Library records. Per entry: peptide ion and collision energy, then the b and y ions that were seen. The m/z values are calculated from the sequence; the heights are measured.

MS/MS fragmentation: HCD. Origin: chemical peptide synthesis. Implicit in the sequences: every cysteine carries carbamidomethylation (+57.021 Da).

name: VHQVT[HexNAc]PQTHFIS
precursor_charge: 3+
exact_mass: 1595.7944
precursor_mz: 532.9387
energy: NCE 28
#,m/z,relative abundance,Annotation
1,106.050,6,y1
2,110.071,9,Imm-H
3,219.134,2,y2
4,237.135,100,b2
5,365.193,43,b3
6,464.262,21,b4
7,503.261,8,y4
8,604.309,3,y5
9,829.420,42,y7

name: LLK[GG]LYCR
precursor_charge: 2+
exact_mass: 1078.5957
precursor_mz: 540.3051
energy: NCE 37
#,m/z,relative abundance,Annotation
1,175.119,17,y1
2,227.175,7,b2
3,335.150,15,y2
4,427.221,7,y5 2+
5,469.313,20,b3
6,483.763,7,y6 2+
7,498.213,52,y3
8,582.397,2,b4
9,611.297,100,y4
10,853.435,96,y5
11,966.519,26,y6

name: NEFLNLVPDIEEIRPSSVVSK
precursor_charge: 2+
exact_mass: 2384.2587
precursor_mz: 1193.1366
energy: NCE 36
#,m/z,relative abundance,Annotation
1,234.145,4,y2
2,244.093,51,b2
3,391.161,76,b3
4,504.245,11,b4
5,618.288,9,b5
6,703.398,7,y7
7,731.372,18,b6
8,778.420,8,y14 2+
9,972.584,14,y9
10,1101.626,6,y10
11,1230.669,5,y11
12,1343.753,28,y12
13,1458.780,5,y13
14,1555.833,100,y14
15,1654.901,11,y15

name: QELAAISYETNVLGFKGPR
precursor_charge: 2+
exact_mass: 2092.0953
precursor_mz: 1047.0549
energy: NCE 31
#,m/z,relative abundance,Annotation
1,175.119,7,y1
2,258.108,39,b2
3,272.172,4,y2
4,329.193,20,y3
5,371.193,35,b3
6,442.230,22,b4
7,457.288,10,y4
8,513.267,36,b5
9,604.357,5,y5
10,609.336,9,y11 2+
11,626.351,9,b6
12,661.378,24,y6
13,690.867,2,y12 2+
14,713.383,2,b7
15,734.383,6,y13 2+
16,774.462,21,y7
17,790.925,4,y14 2+
18,826.444,5,y15 2+
19,861.962,6,y16 2+
20,873.531,7,y8
21,918.504,11,y17 2+
22,987.573,14,y9
23,1088.621,27,y10
24,1217.664,26,y11
25,1380.727,30,y12
26,1467.759,100,y13
27,1580.843,35,y14
28,1651.880,25,y15
29,1722.917,13,y16
30,1836.001,5,y17

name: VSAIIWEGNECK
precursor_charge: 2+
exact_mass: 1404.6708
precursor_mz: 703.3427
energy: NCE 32
#,m/z,relative abundance,Annotation
1,147.113,4,y1
2,187.108,14,b2
3,258.145,29,b3
4,307.143,23,y2
5,371.229,23,b4
6,436.186,7,y3
7,461.690,2,y7 2+
8,484.313,6,b5
9,518.232,2,y8 2+
10,550.229,7,y4
11,607.250,49,y5
12,670.392,2,b6
13,736.293,42,y6
14,799.435,2,b7
15,922.372,100,y7
16,1035.456,81,y8
17,1148.541,18,y9
18,1219.578,9,y10
19,1306.610,9,y11

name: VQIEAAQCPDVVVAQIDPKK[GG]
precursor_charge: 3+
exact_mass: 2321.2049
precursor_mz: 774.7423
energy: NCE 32
#,m/z,relative abundance,Annotation
1,228.134,46,b2
2,261.156,15,y1
3,341.218,9,b3
4,389.251,8,y2
5,470.261,7,b4
6,486.303,100,y3
7,541.298,9,b5
8,601.330,15,y4
9,612.335,10,b6
10,714.414,13,y5
11,740.394,7,b7
12,842.473,10,y6
13,900.424,15,b8
14,913.510,28,y7
15,1012.579,21,y8
16,1111.647,9,y9
17,1112.504,7,b10
18,1211.573,4,b11
19,1422.795,11,y12

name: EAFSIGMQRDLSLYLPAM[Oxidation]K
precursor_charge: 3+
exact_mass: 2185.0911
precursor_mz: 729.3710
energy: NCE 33
#,m/z,relative abundance,Annotation
1,147.113,9,y1
2,201.087,27,b2
3,294.148,20,y2
4,348.155,6,b3
5,365.185,6,y3
6,435.187,4,b4
7,462.238,100,y4
8,575.322,18,y5
9,661.860,3,y11 2+
10,725.890,2,y12 2+
11,738.385,15,y6
12,791.410,7,y13 2+
13,819.921,39,y14 2+
14,851.470,4,y7
15,876.463,13,y15 2+
16,911.464,4,b16 2+
17,919.979,15,y16 2+
18,938.502,6,y8
19,993.513,7,y17 2+
20,1248.604,3,b11
21,1335.636,2,b12
22,1611.784,2,b14

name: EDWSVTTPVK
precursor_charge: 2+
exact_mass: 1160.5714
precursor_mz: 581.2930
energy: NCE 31
#,m/z,relative abundance,Annotation
1,147.113,33,y1
2,245.077,17,b2
3,246.181,3,y2
4,343.234,75,y3
5,431.156,3,b3
6,444.282,21,y4
7,459.258,4,y8 2+
8,518.188,3,b4
9,545.329,62,y5
10,644.398,50,y6
11,731.430,100,y7
12,917.509,34,y8
13,1032.536,7,y9

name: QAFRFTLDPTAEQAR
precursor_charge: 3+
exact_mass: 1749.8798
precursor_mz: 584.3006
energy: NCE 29
#,m/z,relative abundance,Annotation
1,175.119,7,y1
2,200.103,5,b2
3,246.156,4,y2
4,252.140,2,b4 2+
5,287.651,1,y5 2+
6,338.175,2,y6 2+
7,374.215,13,y3
8,376.198,5,b6 2+
9,386.701,100,y7 2+
10,444.215,8,y8 2+
11,490.253,6,b8 2+
12,503.257,26,y4
13,538.780,2,b9 2+
14,574.294,56,y5
15,650.341,2,b5
16,675.342,39,y6
17,702.865,2,y12 2+
18,751.389,9,b6
19,772.395,92,y7
20,776.399,20,y13 2+
21,811.918,8,y14 2+
22,864.473,11,b7
23,887.422,14,y8
24,979.500,49,b8